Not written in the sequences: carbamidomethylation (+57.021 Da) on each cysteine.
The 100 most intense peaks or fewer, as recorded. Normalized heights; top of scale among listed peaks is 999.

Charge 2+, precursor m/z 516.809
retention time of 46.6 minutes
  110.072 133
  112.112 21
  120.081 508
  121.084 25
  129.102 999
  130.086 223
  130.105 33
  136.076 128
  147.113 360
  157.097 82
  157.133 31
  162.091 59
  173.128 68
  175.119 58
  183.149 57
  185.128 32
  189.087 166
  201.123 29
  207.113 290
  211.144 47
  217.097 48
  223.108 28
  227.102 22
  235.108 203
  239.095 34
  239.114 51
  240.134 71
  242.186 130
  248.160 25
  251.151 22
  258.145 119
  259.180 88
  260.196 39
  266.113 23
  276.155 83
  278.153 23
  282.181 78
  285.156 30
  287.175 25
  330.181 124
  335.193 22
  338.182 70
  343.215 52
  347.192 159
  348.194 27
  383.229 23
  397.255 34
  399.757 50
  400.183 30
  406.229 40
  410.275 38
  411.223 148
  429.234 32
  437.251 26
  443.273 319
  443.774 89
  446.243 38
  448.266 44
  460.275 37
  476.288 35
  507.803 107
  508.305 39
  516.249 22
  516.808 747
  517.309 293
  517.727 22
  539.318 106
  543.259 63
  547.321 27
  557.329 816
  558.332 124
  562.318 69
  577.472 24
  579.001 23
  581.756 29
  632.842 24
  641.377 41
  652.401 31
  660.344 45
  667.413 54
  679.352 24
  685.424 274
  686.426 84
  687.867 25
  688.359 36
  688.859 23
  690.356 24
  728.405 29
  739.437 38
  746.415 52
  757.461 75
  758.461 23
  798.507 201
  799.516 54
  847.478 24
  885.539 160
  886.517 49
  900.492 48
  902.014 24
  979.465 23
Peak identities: 120.081 imm(F), 121.084 imm(F) 13C, 129.102 y1-18, 130.086 y1-17, 130.105 y1-18 13C, 147.113 y1, 157.133 IA-28 internal, 173.128 SL-28 internal, 183.149 PI-28 internal, 185.128 IA internal, 201.123 SL internal, 207.113 a2, 211.144 PI internal, 217.097 b2-18, 235.108 b2, 242.186 LK internal, 258.145 y2-18, 276.155 y2, 282.181 PIA internal, 287.175 b5(2+), 330.181 b3-18, 343.215 y6(2+), 347.192 y3, 348.194 y3 13C, 399.757 y7(2+), 410.275 KPIA internal, 411.223 PIAE internal, 443.273 y8(2+), 443.774 y8(2+) 13C, 460.275 y4, 476.288 b4, 507.803 prec-18(2+), 508.305 prec-18(2+) 13C, 516.808 prec(2+), 517.309 prec(2+) 13C, 539.318 y5-18, 557.329 y5, 558.332 y5 13C, 667.413 y6-18, 685.424 y6, 686.426 y6 13C, 757.461 b7, 758.461 b7 13C, 798.507 y7, 799.516 y7 13C, 885.539 y8
Candidate: FSLKPIAEK
Estimated confidence: near certain, 99%
PTMs: none
Share of listed intensity explained: 77%
Bond coverage: 8 of 8
Protein's organism: Phaffia rhodozyma
Precursor neutral mass: 1031.603 Da
Stretches of unproven order: none

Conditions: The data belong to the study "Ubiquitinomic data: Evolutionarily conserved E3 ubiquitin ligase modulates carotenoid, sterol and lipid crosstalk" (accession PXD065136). Biological source: Phaffia rhodozyma. Proteins were subjected to digestion with trypsin. MS instrument: Q Exactive HF-X | fragmentation: HCD.